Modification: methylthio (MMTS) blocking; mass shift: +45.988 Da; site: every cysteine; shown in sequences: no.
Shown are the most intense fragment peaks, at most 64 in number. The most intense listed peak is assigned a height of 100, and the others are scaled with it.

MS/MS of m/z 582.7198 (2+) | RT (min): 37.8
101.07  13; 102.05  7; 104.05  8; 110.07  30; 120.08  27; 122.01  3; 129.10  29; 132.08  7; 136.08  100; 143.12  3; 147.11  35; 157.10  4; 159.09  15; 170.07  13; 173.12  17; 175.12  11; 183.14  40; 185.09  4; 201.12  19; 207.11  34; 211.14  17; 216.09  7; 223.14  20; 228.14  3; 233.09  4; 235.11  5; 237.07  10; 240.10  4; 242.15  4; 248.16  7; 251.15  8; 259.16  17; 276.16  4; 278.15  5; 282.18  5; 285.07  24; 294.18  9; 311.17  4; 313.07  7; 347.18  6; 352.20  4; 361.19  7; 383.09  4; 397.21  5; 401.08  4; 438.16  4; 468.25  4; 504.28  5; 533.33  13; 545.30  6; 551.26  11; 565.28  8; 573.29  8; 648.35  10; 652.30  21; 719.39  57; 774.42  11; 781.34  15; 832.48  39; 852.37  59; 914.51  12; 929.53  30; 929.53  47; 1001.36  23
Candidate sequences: {"YCAETLNCR": "secure, 99%"}
Theoretical neutral mass: 1163.4232 Da | Error: +1.6 ppm | Explained intensity: 26% | Cleavages seen: 6 of 8 | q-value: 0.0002
Interpreted peaks: 175.12 (y1 +R) | 438.16 (y3 +NC) | 652.30 (y5 +TL) | 781.34 (y6 +E) | 852.37 (y7 +A) | 1001.36 (y8 +C) | 313.07 (b2 +YC) | 285.07 (a2) | 136.08 (imm. Y)
Likely interfering peptide: AYPLADATLTK/2 at m/z 582.32, with 147.11 (y1) | 235.11 (b2) | 248.16 (y2) | 533.33 (y5) | 719.39 (y7) | 832.48 (y8) | 929.53 (y9)

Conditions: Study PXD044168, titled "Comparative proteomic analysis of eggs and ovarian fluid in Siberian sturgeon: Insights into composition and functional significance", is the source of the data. In terms of species, the sample is from Acipenser baerii. Digestion of the proteins employed trypsin. Measurements were performed with Orbitrap Exploris 480 as the instrument.